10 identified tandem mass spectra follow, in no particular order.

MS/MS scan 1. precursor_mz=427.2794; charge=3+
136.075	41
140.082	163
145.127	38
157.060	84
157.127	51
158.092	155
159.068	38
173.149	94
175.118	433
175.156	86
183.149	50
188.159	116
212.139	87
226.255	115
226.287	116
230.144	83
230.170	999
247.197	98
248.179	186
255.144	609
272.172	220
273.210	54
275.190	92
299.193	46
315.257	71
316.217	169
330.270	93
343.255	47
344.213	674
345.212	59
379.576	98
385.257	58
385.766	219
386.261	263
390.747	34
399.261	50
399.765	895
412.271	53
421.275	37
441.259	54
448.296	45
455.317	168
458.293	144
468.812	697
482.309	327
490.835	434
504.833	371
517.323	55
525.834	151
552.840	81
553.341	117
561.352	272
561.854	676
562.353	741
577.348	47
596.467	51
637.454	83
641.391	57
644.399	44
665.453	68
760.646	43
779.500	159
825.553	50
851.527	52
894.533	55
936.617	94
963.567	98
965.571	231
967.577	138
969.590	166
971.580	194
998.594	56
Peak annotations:
  158.092 y1-NH3+
  175.118 y1+
  230.170 tag ion
  255.144 y2-NH3+
  272.172 y2+
  316.217 a1+
  344.213 b1+
  385.257 y3+
  399.765 b3++
  421.275 parent-H2O+++
  448.296 b4++
  468.812 y6++
  482.309 y4+
  504.833 b5++
  665.453 PK(tmt)PL internal
  936.617 y6+
Proposed peptide: (tmt)-NPK(tmt)PLPR (99%)
Modifications: a TMT 6/10/11-plex tag on the N-terminus and a TMT 6/10/11-plex tag on K3
Cleavages seen: 5 of 6
Residues the ladder does not order: P2-K3

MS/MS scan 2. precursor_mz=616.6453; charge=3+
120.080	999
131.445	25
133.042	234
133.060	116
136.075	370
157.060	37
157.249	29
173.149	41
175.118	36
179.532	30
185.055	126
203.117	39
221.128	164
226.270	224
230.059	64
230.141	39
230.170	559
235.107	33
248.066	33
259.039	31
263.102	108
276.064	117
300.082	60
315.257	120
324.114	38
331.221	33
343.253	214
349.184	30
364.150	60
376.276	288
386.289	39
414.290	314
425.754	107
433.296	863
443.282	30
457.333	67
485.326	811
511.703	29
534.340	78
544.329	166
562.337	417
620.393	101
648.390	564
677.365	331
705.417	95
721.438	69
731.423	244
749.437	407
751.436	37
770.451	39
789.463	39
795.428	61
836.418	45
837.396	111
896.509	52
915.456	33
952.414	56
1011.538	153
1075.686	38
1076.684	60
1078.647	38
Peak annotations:
  120.080 imm. F
  133.042 imm. C(cam)
  136.075 imm. Y
  230.170 tag ion
  235.107 AY internal
  263.102 FD internal
  276.064 DC(cam) internal
  315.257 a1+
  343.253 b1+
  364.150 TFD internal
  376.276 y1+
  414.290 b2+
  433.296 y2+
  457.333 a3+
  485.326 b3+
  544.329 y3-H2O+
  562.337 y3+
  620.393 a4+
  648.390 b4+
  677.365 y4+
  721.438 a5+
  731.423 b5-H2O+
  749.437 b5+
  837.396 y5+
  896.509 b6+
  952.414 y6+
  1011.538 b7+
Proposed peptide: (tmt)-LAAYTFDC(cam)DEGK(tmt) (99%)
Modifications: a TMT 6/10/11-plex tag on the N-terminus, carbamidomethylation on C8 and a TMT 6/10/11-plex tag on K12
Cleavages seen: 11 of 11
Residues the ladder does not order: none

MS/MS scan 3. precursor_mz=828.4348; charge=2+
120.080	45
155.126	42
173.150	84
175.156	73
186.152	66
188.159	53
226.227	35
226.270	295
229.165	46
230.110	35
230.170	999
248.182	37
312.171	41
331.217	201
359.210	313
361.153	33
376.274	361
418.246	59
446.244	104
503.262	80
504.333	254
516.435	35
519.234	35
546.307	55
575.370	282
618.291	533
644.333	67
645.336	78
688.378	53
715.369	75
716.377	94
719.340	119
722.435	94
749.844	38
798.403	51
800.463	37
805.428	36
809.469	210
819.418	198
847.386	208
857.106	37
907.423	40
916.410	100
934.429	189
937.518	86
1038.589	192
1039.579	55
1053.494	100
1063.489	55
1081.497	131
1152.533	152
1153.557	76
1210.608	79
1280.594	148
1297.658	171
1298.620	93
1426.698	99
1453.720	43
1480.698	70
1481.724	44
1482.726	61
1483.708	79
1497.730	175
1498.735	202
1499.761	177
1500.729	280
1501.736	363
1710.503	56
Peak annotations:
  120.080 imm. F
  230.170 tag ion
  331.217 a1+
  359.210 b1+
  376.274 y1+
  418.246 a2+
  446.244 b2+
  503.262 b3+
  504.333 y2+
  575.370 y3+
  618.291 b4+
  719.340 b5+
  722.435 y4+
  809.469 y5+
  819.418 parent-H2O++
  847.386 b6+
  916.410 b7-H2O+
  934.429 b7+
  937.518 y6+
  1063.489 b8-H2O+
  1081.497 b8+
  1152.533 b9+
  1210.608 y9+
  1280.594 b10+
  1297.658 y10+
Proposed peptide: (tmt)-ESGDTQSFAQK(tmt) (99%)
Modifications: a TMT 6/10/11-plex tag on the N-terminus and a TMT 6/10/11-plex tag on K11
Cleavages seen: 10 of 10
Residues the ladder does not order: none

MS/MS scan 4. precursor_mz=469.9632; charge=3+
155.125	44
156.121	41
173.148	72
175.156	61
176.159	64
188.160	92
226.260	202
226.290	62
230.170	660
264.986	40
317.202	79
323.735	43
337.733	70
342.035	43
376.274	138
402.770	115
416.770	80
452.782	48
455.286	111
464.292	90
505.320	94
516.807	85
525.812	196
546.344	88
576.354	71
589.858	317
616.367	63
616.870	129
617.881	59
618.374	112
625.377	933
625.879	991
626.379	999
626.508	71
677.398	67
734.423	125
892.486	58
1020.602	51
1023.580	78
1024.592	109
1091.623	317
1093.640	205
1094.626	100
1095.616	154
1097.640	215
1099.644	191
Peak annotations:
  230.170 tag ion
  317.202 b1+
  337.733 b2++
  376.274 y1+
  416.770 b4++
  464.292 parent-NH3+++
  505.320 y2+
  516.807 b6++
  546.344 y6++
  576.354 y3+
  677.398 y4+
  734.423 y5+
Proposed peptide: (tmt)-SK(tmt)GTAEK(tmt) (90%)
Modifications: a TMT 6/10/11-plex tag on the N-terminus, a TMT 6/10/11-plex tag on K2 and a TMT 6/10/11-plex tag on K7
Cleavages seen: 6 of 6
Residues the ladder does not order: none

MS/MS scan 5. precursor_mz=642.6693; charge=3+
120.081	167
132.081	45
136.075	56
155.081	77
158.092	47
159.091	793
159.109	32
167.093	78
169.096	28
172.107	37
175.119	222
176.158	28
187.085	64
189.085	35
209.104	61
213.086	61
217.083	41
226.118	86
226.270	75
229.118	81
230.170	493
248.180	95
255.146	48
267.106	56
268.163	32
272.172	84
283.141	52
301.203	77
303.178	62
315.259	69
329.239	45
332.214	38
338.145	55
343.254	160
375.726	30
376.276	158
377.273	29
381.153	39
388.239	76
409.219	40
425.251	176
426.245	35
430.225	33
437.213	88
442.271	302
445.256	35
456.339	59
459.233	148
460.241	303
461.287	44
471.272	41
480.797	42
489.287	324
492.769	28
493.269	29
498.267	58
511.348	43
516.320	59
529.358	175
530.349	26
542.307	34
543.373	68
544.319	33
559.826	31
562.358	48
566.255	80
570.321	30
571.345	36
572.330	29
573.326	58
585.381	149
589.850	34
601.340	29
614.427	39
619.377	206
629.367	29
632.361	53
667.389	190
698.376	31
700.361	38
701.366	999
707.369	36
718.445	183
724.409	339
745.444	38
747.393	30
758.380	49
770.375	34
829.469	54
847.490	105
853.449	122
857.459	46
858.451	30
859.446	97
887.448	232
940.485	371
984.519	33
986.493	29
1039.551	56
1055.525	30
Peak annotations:
  155.081 GP internal
  158.092 y1-NH3+
  159.091 imm. W
  175.119 y1+
  189.085 ST internal
  213.086 PD internal
  217.083 SE internal
  226.118 PQ internal
  230.170 tag ion
  268.163 PGL internal
  283.141 GPQ internal
  301.203 b1+
  388.239 b2+
  425.251 y4-NH3+
  461.287 a3+
  471.272 b3-H2O+
  489.287 b3+
  667.389 y6+
  701.366 b5+
  724.409 y7+
  853.449 y8+
  859.446 a6+
  887.448 b6+
  940.485 y9+
  1039.551 y10+
  1055.525 b8-H2O+
Proposed peptide: (tmt)-ASTPDWVSEGPQPGLR (99%)
Modifications: a TMT 6/10/11-plex tag on the N-terminus
Cleavages seen: 10 of 15
Residues the ladder does not order: P4-D5, P11-L15

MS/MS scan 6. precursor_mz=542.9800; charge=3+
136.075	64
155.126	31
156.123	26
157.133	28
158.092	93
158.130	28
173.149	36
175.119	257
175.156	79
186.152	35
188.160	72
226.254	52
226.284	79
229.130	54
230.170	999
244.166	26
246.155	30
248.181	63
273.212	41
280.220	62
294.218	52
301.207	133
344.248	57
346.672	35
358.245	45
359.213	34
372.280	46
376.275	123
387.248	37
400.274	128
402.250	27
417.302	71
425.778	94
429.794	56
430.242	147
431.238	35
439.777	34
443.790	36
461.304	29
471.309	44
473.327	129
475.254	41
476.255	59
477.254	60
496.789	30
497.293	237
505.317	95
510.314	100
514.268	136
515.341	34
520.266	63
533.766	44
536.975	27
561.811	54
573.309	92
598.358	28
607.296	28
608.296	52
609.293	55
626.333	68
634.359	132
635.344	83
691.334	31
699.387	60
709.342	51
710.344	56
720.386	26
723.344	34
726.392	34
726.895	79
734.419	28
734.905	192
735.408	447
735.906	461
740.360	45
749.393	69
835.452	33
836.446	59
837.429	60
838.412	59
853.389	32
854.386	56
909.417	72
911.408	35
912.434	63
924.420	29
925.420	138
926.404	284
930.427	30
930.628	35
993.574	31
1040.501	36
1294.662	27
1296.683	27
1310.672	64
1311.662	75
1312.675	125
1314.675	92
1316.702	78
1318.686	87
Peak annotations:
  136.075 imm. Y
  230.170 tag ion
  294.218 b1++
  358.245 b2++
  376.275 y1+
  439.777 b3++
  497.293 b4++
  505.317 y2+
  536.975 parent-H2O+++
  561.811 b5++
  626.333 b6++
  634.359 y3+
  749.393 y4+
  993.574 b4+
  1040.501 y6+
Proposed peptide: (tmt)-K(tmt)QYDEEK(tmt) (90%)
Modifications: a TMT 6/10/11-plex tag on the N-terminus, a TMT 6/10/11-plex tag on K1 and a TMT 6/10/11-plex tag on K7
Cleavages seen: 6 of 6
Residues the ladder does not order: none

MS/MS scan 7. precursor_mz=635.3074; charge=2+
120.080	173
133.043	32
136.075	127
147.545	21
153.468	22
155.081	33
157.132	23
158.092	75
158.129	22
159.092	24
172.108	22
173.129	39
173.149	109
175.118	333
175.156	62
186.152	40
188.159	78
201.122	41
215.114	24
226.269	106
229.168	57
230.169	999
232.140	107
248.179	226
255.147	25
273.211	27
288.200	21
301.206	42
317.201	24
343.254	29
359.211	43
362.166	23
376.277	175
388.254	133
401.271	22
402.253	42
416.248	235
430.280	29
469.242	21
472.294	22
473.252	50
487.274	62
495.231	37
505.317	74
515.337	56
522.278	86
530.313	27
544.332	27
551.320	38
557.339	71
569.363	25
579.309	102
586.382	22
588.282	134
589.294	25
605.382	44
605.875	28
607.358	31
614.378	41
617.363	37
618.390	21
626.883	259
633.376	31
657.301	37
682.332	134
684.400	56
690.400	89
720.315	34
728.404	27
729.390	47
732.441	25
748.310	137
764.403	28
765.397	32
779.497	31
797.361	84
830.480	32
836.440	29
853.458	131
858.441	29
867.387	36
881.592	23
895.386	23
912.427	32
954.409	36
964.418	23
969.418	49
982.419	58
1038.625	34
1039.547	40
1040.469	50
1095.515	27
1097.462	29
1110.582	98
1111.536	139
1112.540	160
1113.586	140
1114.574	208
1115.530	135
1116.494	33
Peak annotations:
  120.080 imm. F
  133.043 imm. C(cam)
  158.092 y1-NH3+
  175.118 y1+
  230.169 tag ion
  273.211 a1+
  288.200 y2+
  301.206 b1+
  473.252 b3+
  588.282 b4+
  682.332 y5+
  720.315 a5+
  748.310 b5+
  797.361 y6+
  867.387 a6+
  895.386 b6+
  964.418 b7-H2O+
  969.418 y8+
  982.419 b7+
  1095.515 b8+
Proposed peptide: (tmt)-AGDDC(cam)FSLR (99%)
Modifications: a TMT 6/10/11-plex tag on the N-terminus and carbamidomethylation on C5
Cleavages seen: 7 of 8
Residues the ladder does not order: G2-D3

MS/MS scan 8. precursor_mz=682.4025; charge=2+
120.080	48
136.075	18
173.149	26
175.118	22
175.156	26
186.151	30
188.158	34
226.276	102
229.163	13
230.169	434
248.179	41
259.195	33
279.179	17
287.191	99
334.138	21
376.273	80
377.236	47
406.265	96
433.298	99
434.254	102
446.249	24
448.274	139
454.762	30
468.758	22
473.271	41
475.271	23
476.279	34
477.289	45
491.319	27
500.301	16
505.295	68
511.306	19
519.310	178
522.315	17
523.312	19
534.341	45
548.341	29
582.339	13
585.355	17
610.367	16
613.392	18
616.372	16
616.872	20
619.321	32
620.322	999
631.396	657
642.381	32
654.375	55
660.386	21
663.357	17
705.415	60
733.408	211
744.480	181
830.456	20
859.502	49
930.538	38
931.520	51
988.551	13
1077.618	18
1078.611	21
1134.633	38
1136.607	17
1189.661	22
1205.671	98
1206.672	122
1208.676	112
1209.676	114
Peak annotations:
  120.080 imm. F
  230.169 tag ion
  259.195 a1+
  287.191 b1+
  334.138 FAD internal
  376.273 y1+
  406.265 a2+
  433.298 y2+
  434.254 b2+
  505.295 b3+
  534.341 y3+
  613.392 y4-H2O+
  620.322 b4+
  631.396 y4+
  705.415 a5+
  733.408 b5+
  744.480 y5+
  830.456 b6+
  859.502 y6+
  930.538 y7+
  931.520 b7+
  1077.618 y8+
Proposed peptide: (tmt)-GFADIPTGK(tmt) (99%)
Modifications: a TMT 6/10/11-plex tag on the N-terminus and a TMT 6/10/11-plex tag on K9
Cleavages seen: 8 of 8
Residues the ladder does not order: none

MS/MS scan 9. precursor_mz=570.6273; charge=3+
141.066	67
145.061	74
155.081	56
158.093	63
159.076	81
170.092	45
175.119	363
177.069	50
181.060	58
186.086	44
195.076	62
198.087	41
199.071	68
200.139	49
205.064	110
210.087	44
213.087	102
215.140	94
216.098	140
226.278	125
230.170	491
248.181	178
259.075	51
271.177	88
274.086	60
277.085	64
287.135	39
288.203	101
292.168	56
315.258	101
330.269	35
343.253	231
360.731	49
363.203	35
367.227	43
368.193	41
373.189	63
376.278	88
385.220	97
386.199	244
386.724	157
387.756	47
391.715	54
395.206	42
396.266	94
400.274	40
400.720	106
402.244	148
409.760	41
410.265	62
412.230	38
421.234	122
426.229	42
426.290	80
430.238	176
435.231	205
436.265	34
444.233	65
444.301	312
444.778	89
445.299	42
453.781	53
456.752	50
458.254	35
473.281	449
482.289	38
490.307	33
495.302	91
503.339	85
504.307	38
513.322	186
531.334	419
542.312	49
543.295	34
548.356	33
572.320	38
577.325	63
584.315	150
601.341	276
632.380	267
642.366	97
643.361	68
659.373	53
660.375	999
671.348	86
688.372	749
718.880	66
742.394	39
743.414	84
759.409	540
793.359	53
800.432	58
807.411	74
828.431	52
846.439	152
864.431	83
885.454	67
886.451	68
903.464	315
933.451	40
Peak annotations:
  141.066 SA-H2O internal
  145.061 GS internal
  158.093 y1-NH3+
  159.076 SA internal
  175.119 y1+
  177.069 M(ox)G-CO internal
  186.086 AN internal
  198.087 SQ-H2O internal
  205.064 M(ox)G internal
  216.098 SQ internal
  230.170 tag ion
  259.075 EM(ox)-H2O internal
  271.177 y2-NH3+
  277.085 EM(ox) internal
  287.135 ASQ internal
  288.203 y2+
  315.258 a1+
  343.253 b1+
  385.220 y3-NH3+
  402.244 y3+
  426.290 b2-H2O+
  444.301 b2+
  473.281 y4+
  503.339 a3+
  513.322 b3-H2O+
  531.334 b3+
  584.315 y5-NH3+
  601.341 y5+
  632.380 a4+
  642.366 b4-H2O+
  660.375 b4+
  671.348 y6-NH3+
  688.372 y6+
  743.414 b5-CH4SO+
  759.409 y7+
  800.432 b6-CH4SO+
  807.411 b5+
  828.431 y8-H2O+
  846.439 y8+
  864.431 b6+
  885.454 y9-H2O+
  886.451 y9-H2O+ M+1
  903.464 y9+
  933.451 b7-H2O+
Proposed peptide: (tmt)-ITSEM(ox)GSASQANIR (99%)
Modifications: a TMT 6/10/11-plex tag on the N-terminus and oxidation on M5
Cleavages seen: 13 of 13
Residues the ladder does not order: none

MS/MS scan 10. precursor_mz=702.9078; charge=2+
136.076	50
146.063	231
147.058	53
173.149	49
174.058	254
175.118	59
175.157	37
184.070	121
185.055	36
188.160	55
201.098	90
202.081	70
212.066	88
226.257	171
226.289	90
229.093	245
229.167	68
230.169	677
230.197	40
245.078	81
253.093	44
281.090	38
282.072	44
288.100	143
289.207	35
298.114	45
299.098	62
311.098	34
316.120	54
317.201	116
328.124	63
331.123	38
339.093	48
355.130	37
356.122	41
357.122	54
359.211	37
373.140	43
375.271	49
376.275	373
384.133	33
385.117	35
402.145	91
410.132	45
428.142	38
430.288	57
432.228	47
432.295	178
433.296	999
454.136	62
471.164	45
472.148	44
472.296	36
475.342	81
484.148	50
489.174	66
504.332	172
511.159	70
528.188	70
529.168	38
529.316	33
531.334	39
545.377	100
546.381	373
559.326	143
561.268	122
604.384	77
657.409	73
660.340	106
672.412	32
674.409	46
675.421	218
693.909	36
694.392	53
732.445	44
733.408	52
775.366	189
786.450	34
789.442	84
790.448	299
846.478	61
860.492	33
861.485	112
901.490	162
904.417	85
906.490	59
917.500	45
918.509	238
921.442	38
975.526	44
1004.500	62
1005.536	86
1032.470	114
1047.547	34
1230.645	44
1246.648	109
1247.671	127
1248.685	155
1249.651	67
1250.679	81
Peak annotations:
  230.169 tag ion
  289.207 a1+
  317.201 b1+
  376.275 y1+
  430.288 b2+
  504.332 y2+
  531.334 a3+
  559.326 b3+
  672.412 b4+
  693.909 parent-H2O++
  694.392 parent-NH3++
  733.408 y4+
  786.450 b5+
  846.478 y5+
  901.490 b6+
  975.526 y6+
Proposed peptide: (tmt)-SIELNDQK(tmt) (90%)
Modifications: a TMT 6/10/11-plex tag on the N-terminus and a TMT 6/10/11-plex tag on K8
Cleavages seen: 7 of 7
Residues the ladder does not order: none

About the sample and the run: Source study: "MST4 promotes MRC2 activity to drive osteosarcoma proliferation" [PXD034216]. Organism(s): Homo sapiens. The sample: strain: SaOS-2; material: osteosarcoma cells; tmt mix: MST4 overexpression and empty vector control, three replicates each. Cleaved with trypsin. MS/MS on Orbitrap Fusion, fragmentation by HCD.